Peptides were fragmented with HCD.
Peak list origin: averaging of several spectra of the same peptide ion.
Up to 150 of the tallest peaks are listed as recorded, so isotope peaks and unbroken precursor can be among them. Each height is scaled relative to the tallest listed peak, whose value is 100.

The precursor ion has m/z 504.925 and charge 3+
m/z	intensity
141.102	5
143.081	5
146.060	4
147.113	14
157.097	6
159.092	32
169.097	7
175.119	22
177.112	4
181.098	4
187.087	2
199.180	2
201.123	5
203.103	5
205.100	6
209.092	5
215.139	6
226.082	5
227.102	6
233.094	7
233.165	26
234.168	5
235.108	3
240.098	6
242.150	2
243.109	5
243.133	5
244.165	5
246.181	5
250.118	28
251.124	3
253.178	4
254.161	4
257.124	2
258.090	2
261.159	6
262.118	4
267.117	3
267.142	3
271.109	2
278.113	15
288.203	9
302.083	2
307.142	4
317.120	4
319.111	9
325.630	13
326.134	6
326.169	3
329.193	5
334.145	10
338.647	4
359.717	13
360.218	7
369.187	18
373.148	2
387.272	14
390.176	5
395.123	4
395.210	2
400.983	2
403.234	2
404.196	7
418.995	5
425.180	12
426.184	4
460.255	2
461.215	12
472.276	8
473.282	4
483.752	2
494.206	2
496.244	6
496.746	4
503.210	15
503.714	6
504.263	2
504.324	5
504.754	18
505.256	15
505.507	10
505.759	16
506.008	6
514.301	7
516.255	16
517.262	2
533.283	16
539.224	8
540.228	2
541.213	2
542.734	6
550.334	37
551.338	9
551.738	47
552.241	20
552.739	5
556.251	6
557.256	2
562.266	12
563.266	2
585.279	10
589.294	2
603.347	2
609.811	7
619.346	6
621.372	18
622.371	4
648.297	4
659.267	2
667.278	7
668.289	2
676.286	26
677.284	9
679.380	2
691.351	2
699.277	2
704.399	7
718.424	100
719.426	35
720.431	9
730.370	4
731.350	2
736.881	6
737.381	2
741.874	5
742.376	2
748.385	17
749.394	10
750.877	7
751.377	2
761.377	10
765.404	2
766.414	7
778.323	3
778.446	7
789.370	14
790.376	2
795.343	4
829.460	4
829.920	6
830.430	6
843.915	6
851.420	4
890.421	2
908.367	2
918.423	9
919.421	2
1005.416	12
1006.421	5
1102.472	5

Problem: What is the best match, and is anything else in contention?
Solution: NYFNQQPAYVLR
Conf.: high, 99%

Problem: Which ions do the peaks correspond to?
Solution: 175.119 = y1, 288.203 = y2, 387.272 = y3, 550.334 = y4, 621.372 = y5, 718.424 = y6, 359.717 = y6++, 278.113 = b2, 425.180 = b3, 539.224 = b4, 667.278 = b5, 795.343 = b6, 829.460 = y7-NH3, 609.811 = y10-NH3++, 691.351 = y11-NH3++, 250.118 = a2, 390.176 = int FNQ, 251.124 = a2 iso1, 360.218 = y6++ iso1, 426.184 = b3 iso1, 540.228 = b4 iso1, 551.338 = y4 iso1, 622.371 = y5 iso1, 668.289 = b5 iso1, 719.426 = y6 iso1, 720.431 = y6 iso2